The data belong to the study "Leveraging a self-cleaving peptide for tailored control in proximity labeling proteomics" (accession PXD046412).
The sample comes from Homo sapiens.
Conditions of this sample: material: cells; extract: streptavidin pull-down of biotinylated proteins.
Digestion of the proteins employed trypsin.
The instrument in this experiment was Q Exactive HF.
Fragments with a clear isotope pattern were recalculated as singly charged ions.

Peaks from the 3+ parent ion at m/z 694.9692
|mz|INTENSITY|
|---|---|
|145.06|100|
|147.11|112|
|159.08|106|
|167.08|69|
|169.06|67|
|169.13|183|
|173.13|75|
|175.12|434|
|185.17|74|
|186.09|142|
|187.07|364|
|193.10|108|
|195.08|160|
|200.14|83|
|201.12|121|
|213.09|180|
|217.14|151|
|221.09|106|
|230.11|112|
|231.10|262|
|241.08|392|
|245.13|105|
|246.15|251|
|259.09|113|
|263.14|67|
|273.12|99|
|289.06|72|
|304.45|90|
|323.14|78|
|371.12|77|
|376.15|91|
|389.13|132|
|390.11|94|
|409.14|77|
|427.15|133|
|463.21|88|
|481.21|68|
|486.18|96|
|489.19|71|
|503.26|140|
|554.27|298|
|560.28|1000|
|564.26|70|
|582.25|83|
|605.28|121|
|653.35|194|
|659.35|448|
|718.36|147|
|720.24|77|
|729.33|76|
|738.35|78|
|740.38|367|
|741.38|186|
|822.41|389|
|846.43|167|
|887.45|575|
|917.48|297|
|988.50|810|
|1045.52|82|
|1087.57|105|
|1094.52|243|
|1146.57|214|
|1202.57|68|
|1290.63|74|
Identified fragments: 175.12 = y1 | 231.10 = a2 | 241.08 = b2-18 | 259.09 = b2 | 389.13 = int. GESD | 427.15 = b4-18 | 554.27 = y4 | 653.35 = y5 | 738.35 = y13^2 | 740.38 = y6 | 887.45 = y7 | 988.50 = y8 | 1087.57 = y9
Best hit: EEEGYGESDVTFSVNQHR
Certainty: 0.99
Modified residues: none
Chemical formula: C87H127N25O35
Precursor error: -3.3 ppm
Bond coverage: 9 of 17
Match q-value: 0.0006
Species: Homo sapiens
Precursor neutral mass: 2081.886 Da